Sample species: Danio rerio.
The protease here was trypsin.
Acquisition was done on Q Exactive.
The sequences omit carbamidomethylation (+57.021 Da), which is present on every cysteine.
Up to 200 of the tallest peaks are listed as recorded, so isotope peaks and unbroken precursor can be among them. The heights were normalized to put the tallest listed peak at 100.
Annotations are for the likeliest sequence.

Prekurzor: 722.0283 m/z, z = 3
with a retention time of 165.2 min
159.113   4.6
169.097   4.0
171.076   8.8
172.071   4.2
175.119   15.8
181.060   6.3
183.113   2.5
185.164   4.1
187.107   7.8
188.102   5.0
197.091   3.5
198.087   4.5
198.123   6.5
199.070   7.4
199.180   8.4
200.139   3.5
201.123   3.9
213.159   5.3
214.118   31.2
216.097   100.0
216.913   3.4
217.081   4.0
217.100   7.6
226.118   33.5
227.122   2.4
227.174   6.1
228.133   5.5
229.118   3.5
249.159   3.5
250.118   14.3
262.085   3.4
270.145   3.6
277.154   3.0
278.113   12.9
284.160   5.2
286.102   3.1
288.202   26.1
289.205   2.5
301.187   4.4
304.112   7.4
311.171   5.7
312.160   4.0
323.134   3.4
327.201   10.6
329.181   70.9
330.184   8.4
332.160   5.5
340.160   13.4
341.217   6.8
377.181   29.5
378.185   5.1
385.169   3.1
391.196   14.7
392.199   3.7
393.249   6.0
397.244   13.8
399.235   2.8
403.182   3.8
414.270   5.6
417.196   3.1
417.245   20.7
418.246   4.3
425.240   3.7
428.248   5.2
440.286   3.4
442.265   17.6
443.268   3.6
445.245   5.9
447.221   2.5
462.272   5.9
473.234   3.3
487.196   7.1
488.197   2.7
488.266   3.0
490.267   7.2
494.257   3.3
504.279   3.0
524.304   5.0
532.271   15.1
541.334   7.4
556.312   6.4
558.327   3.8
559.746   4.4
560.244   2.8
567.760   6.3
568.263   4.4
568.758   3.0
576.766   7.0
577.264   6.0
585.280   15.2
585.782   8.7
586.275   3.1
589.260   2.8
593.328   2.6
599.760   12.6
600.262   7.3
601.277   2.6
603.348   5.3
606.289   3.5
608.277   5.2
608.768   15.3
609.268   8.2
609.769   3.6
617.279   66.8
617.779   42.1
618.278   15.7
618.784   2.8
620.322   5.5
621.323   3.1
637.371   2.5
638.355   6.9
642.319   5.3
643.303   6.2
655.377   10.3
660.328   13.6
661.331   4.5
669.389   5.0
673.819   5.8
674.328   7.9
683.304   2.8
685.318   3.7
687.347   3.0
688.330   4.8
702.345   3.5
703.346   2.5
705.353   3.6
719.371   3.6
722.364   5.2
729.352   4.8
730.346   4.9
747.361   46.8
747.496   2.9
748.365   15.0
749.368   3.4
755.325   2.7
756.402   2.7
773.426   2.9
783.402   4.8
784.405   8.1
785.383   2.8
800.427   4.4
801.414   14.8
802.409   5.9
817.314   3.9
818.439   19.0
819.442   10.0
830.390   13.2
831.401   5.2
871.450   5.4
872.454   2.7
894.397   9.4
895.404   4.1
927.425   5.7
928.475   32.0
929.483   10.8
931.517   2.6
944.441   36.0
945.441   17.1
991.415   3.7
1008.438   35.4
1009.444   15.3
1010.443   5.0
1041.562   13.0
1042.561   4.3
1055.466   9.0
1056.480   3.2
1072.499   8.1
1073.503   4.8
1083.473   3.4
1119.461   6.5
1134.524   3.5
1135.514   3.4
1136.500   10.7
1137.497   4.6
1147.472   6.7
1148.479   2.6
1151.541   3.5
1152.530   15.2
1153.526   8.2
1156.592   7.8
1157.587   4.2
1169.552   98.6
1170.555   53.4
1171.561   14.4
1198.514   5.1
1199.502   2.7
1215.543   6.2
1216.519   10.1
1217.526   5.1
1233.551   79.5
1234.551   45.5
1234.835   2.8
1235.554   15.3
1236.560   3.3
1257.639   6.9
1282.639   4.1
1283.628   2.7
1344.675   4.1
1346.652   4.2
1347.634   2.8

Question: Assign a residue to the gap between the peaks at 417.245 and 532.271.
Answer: The observed gap, 115.026, agrees with the residue mass of aspartate (D), 115.027.

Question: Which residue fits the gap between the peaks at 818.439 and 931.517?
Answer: gap=113.078; residue=leucine or isoleucine (L/I); residue mass=113.084

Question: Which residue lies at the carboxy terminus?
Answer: Residue: arginine (R).

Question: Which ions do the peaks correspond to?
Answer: y1 at 175.119, y2 at 288.202, y3 at 417.245, y4 at 532.271, y5 at 660.328, y6 at 747.361, y7 at 894.397, y8 at 1008.438, y9 at 1136.500, y10 at 1233.551, y10++ at 617.279, y11++ at 673.819, b2 at 216.097, b3 at 329.181, b4 at 442.265, b5 at 541.334, b6 at 655.377, b7 at 818.439, b8 at 931.517, y3-H2O at 399.235, y5-H2O at 642.319, y5-NH3 at 643.303, y6-H2O at 729.352, y8-CH4SO at 944.441, y8-NH3 at 991.415, y9-CH4SO at 1072.499, y9-NH3 at 1119.461, y9-H2O++ at 559.746, y10-CH4SO at 1169.552, y10-H2O at 1215.543, y10-NH3 at 1216.519, y10-CH4SO++ at 585.280, y10-H2O++ at 608.277, y10-NH3++ at 608.768, y11-CH4SO at 1282.639, b2-H2O at 198.087, b2-NH3 at 199.070, b3-H2O at 311.171, b4-NH3 at 425.240, b5-NH3 at 524.304, b6-H2O at 637.371, b6-NH3 at 638.355, b7-H2O at 800.427, b7-NH3 at 801.414, a2 at 188.102, a3 at 301.187, a4 at 414.270, int IV-CO at 185.164, int PQ-CO at 198.123, int LI-CO at 199.180, int NL-CO at 200.139, int IV at 213.159, int VN at 214.118, int PQ at 226.118, int LI at 227.174, int NL at 228.133, int YL-CO at 249.159, int NY-CO at 250.118, int NM[Oxidation] at 262.085, int YL at 277.154, int NY at 278.113, int IVN at 327.201, int PQN at 340.160, int NLI at 341.217, int VNY at 377.181, int NYL at 391.196, int NLIV at 440.286, int PQNM[Oxidation] at 487.196, int IVNY at 490.267, b2 iso1 at 217.100, int PQ iso1 at 227.122, y2 iso1 at 289.205, b3 iso1 at 330.184, int VNY iso1 at 378.185, int NYL iso1 at 392.199, y3 iso1 at 418.246, b4 iso1 at 443.268, int PQNM[Oxidation] iso1 at 488.197, y9-H2O++ iso1 at 560.244, y10-CH4SO++ iso1 at 585.782, y10-NH3++ iso1 at 609.268, y10-NH3++ iso2 at 609.769, y10++ iso1 at 617.779, y10++ iso2 at 618.278, y10++ iso3 at 618.784, y5 iso1 at 661.331, y6 iso1 at 748.365, y6 iso2 at 749.368, b7 iso1 at 819.442, y7 iso1 at 895.404, y8-CH4SO iso1 at 945.441, y8 iso1 at 1009.444, y8 iso2 at 1010.443, y9-CH4SO iso1 at 1073.503, y9 iso1 at 1137.497, y10-CH4SO iso1 at 1170.555, y10-CH4SO iso2 at 1171.561, y10-NH3 iso1 at 1217.526, y10 iso1 at 1234.551, y10 iso2 at 1235.554, y10 iso3 at 1236.560

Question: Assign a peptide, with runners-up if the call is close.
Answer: TNLIVNYLPQNM[Oxidation]SQDELR
Confidence: confident, 99%

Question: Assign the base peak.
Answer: Ion b2 is the peak at m/z 216.097: the first 2 residues (TN), charge 1+.